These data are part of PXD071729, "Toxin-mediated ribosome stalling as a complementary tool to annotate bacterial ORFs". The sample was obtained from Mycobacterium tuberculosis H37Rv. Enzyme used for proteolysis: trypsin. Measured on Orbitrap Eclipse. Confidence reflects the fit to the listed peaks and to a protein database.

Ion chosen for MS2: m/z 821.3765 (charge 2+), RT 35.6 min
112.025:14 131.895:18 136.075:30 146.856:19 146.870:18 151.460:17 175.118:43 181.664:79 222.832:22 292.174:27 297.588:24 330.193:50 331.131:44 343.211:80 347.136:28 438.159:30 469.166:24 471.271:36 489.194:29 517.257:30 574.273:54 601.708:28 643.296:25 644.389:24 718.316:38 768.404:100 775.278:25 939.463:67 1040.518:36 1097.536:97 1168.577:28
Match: (+42.01)-TTNDAGTGNPAEQPAR
Conf.: 99%
Modifications: acetylation on the N-terminus; Chemical formula: C65H104N22O28; Theoretical neutral mass: 1640.7390 Da; Error: -0.4 ppm; Backbone bonds with an ion: 8 of 15; From protein: Phosphatidate cytidylyltransferase (cdsA, P9WPF7); Species: Mycobacterium tuberculosis; Measured neutral mass: 1640.738 Da; Order taken from the database: T1-D4, G8-N9, P10-E12, P14-A15
Fragment assignments: 768.404: y(7) | 1097.536: y(11) | 343.211: y(3) | 939.463: y(9) | 175.118: y(1) | 471.271: y(4) | 1040.518: y(10) | 1168.577: y(12)